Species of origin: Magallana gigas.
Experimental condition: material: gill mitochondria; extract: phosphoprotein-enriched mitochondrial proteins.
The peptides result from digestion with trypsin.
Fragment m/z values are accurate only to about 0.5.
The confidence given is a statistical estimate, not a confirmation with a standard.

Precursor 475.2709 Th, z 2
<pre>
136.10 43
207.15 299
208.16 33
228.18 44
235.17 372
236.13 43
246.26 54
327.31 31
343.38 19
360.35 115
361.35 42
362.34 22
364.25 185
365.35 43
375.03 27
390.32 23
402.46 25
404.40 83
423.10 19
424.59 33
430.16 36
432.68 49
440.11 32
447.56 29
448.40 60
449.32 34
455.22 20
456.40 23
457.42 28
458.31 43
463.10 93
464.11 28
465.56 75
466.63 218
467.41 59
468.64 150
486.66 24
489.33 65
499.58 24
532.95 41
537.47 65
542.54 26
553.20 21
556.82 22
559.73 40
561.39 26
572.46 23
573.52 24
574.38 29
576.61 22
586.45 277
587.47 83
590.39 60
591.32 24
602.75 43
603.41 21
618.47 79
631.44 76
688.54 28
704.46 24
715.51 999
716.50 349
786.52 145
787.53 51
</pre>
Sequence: YAELLNVK
Probability: 99%
Modifications: none | Matched intensity: 63% | Bond coverage: 5 of 7 | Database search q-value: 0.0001 | Measured neutral mass: 948.527 Da
Matched peaks: 207.15 is a2, 235.17 is b2, 246.26 is y2, 360.35 is y3, 364.25 is b3, 365.35 is b3+i, 466.63 is parent-18^2, 572.46 is b5-18, 586.45 is y5, 587.47 is y5+i, 590.39 is b5, 591.32 is b5+i, 704.46 is b6, 715.51 is y6, 716.50 is y6+i, 786.52 is y7, 787.53 is y7+i